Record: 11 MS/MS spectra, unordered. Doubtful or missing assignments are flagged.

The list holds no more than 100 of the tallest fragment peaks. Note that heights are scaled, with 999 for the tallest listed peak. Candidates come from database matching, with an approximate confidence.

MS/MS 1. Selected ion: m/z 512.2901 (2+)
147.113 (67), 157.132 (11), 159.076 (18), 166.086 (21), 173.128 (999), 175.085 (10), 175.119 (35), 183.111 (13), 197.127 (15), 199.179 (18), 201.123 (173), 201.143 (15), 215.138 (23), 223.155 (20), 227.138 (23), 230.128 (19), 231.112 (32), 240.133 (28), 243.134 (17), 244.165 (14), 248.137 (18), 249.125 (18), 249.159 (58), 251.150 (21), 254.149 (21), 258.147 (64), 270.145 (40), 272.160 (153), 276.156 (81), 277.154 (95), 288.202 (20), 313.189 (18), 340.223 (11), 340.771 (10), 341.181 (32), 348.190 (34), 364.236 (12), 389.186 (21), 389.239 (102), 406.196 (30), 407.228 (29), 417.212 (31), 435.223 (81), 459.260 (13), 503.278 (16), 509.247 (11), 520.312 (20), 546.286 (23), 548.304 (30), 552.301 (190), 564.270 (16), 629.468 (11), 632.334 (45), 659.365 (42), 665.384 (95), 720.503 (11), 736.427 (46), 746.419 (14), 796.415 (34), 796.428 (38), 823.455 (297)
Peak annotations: a2 173.128; y7 823.455; y4 552.301; b2 201.123; internal LSA 272.160; y3 389.239; y5 665.384; internal IY 277.154; internal SAIY 435.223; y2 276.156; y1 147.113; y2-H2O 258.147; internal IY-CO 249.159; y6 736.427; b3-H2O 270.145; internal AIY 348.190; b4-H2O 341.181; internal YLE 406.196; internal LE-CO 215.138; internal LSA-H2O 254.149; internal SA 159.076; internal LE 243.134; b2-H2O 183.111
Matches:
- SLSAIYLEK [confident, 99%]

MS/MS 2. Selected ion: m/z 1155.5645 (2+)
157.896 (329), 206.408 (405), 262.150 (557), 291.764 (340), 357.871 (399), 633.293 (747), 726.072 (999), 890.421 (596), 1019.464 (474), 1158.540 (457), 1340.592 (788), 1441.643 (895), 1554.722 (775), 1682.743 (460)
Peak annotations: y2 262.150; b15 1682.743
Matches:
- (-17.03)-QDSGTM(+15.99)KKPHTTEEIGVPISR [tentative, 60%]
- none of these [tentative, 40%]

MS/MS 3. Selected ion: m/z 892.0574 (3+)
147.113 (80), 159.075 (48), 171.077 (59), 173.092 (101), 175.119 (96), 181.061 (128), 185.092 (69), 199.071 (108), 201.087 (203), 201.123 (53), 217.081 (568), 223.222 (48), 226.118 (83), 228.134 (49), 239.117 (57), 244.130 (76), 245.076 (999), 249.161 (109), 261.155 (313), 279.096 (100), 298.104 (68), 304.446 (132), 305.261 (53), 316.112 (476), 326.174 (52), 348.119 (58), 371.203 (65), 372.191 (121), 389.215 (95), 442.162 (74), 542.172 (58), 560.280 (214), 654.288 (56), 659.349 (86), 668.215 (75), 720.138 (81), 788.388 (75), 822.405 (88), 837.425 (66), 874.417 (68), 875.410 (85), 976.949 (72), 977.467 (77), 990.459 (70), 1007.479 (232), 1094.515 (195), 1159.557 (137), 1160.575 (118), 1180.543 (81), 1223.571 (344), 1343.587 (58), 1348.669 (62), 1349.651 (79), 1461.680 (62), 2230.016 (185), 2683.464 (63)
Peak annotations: b2 245.076; a2 217.081; b3 316.112; y10 1223.571; y2 261.155; internal EA 201.087; y18 2230.016; y3-NH3 372.191; internal EA-CO 173.092; internal DY 279.096; y3 389.215; y1 147.113; y2-NH3 244.130; internal DYY 442.162; b3-H2O 298.104; y14++ 837.425; y3-H2O 371.203; y12 1461.680; b5-H2O 542.172; y11-NH3 1343.587; internal TV 201.123; internal VQ 228.134
Matches:
- DEAEDYYDVITHPM(+15.99)DFQTVQNK [fairly confident, 90%]

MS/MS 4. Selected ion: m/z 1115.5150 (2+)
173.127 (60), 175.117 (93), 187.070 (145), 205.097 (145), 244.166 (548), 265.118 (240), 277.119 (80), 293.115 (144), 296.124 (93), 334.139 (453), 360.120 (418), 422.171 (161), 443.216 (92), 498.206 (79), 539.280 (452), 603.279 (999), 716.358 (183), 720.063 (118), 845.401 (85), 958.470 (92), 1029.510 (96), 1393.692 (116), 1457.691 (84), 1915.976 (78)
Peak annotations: y5 603.279; y2 244.166; internal FGE 334.139; y5-CH4SO 539.280; internal PM(+15.99)D 360.120; a2 265.118; y6 716.358; b3-H2O 422.171; internal FG 205.097; internal GE 187.070; b2 293.115; y9 1029.510; y8 958.470; y7 845.401; y13 1457.691
Matches:
- EYFGEFGEIEAIELPM(+15.99)DPK [fairly confident, 90%]

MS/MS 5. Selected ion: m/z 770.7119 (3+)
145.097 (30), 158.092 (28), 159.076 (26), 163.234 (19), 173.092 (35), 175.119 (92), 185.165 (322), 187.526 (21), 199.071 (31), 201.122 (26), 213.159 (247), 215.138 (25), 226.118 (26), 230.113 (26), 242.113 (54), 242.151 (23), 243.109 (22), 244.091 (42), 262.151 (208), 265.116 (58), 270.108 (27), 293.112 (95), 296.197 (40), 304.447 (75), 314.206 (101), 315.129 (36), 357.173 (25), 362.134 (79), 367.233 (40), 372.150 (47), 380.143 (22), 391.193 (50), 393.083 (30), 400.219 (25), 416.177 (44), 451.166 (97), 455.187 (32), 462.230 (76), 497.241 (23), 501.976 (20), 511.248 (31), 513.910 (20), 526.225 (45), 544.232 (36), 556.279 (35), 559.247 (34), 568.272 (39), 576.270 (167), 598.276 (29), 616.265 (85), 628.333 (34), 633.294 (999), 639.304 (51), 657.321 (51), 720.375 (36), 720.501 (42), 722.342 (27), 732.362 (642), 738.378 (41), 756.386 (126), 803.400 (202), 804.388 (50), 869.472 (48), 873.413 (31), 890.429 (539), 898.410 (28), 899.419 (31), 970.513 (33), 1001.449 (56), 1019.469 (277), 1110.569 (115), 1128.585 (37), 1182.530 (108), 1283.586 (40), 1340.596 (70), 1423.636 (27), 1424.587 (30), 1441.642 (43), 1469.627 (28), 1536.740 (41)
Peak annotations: nothing assigned
Matches: unknown

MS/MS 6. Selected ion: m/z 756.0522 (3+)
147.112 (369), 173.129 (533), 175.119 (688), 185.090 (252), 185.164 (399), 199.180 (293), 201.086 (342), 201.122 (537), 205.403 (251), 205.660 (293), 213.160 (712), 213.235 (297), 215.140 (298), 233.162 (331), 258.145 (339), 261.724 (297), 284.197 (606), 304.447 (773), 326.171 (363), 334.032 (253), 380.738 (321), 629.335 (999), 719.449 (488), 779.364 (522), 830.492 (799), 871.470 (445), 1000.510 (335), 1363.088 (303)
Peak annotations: nothing assigned
Matches: no confident match

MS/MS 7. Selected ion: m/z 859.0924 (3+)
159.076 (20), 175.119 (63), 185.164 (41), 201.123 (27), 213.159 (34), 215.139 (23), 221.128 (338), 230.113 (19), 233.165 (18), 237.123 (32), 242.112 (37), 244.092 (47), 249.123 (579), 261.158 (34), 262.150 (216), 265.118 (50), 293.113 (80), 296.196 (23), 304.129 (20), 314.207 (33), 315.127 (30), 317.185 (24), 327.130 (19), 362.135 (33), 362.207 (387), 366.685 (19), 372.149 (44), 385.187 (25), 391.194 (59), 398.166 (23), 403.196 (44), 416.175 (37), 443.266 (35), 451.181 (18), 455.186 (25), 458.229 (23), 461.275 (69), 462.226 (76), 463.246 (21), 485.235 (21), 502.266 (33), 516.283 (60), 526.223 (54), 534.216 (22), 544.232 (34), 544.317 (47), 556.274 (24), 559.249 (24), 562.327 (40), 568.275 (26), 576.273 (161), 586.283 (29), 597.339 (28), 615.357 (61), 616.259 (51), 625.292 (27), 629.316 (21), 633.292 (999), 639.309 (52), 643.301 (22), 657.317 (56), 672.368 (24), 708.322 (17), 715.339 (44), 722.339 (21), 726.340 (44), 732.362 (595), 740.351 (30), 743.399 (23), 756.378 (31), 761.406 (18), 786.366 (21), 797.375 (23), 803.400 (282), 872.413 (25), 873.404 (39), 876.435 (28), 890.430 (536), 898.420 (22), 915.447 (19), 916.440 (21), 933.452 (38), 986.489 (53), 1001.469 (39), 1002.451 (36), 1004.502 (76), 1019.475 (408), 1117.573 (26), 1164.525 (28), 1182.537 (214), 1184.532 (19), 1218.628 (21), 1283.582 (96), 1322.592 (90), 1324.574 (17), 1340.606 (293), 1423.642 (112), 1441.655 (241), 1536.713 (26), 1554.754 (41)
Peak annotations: nothing assigned
Matches: unidentified

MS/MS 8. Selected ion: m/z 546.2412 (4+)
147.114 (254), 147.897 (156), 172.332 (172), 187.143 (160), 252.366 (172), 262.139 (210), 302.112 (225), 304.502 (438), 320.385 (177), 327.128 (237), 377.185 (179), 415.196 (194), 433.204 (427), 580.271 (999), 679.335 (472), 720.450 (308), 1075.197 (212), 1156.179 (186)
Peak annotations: y5 580.271; y6 679.335; y4 433.204; y1 147.114; y4-H2O 415.196
Matches:
- DM[+15.9949]EYC[+71.0371]ATLDGFAVVFNDGK [tentative, 60%]
- none of these [tentative, 40%]

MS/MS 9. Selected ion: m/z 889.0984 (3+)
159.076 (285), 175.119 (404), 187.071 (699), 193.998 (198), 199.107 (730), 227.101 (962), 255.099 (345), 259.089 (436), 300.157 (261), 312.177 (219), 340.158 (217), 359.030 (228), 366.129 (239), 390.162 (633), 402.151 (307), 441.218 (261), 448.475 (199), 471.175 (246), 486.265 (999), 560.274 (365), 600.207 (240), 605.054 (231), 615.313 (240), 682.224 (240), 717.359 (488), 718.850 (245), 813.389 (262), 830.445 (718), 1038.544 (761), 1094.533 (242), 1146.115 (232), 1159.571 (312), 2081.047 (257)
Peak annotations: y4 486.265; y9 1038.544; b2 187.071; a2 159.076; b3 300.157; y5 615.313; internal PNQ 340.158
Matches:
- DALPEYSTFDVNM(+15.99)KPVVQEPNQK [tentative, 60%]
- none of these [tentative, 40%]

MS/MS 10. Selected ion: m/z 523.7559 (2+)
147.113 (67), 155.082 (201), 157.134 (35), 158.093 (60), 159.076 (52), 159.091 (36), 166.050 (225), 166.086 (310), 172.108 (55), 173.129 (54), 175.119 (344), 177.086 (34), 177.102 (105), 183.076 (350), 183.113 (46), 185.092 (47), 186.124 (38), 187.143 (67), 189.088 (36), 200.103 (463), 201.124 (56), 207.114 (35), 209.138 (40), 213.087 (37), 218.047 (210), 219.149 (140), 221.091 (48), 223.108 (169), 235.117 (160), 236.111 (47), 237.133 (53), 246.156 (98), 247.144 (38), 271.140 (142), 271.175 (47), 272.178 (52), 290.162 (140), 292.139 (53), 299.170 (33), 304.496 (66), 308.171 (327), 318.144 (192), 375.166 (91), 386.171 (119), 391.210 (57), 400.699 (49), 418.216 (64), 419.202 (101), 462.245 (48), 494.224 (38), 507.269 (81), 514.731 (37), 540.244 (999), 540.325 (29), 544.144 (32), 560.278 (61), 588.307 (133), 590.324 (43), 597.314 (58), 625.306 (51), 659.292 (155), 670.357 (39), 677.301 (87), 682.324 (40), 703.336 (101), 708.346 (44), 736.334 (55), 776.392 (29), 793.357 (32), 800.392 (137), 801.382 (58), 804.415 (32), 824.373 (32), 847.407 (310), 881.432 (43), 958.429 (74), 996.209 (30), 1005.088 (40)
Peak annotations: nothing assigned
Matches: unassigned

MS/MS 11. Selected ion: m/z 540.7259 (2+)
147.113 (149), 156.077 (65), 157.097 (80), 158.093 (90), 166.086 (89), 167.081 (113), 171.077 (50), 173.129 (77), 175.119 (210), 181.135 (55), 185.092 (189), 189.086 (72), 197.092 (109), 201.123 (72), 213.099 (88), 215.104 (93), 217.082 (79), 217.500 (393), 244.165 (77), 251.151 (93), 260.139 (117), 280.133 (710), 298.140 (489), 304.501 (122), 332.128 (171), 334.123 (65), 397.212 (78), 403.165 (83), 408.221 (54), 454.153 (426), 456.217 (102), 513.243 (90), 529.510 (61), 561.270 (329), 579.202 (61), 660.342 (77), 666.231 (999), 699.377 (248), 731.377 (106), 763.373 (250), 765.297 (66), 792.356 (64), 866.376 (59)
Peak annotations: nothing assigned
Matches: none found

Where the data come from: Species of origin: Homo sapiens. Digestion protease: trypsin. Instrument of acquisition: Q Exactive HF. Processing: isotope clusters collapsed and converted to charge 1; other peaks left as measured.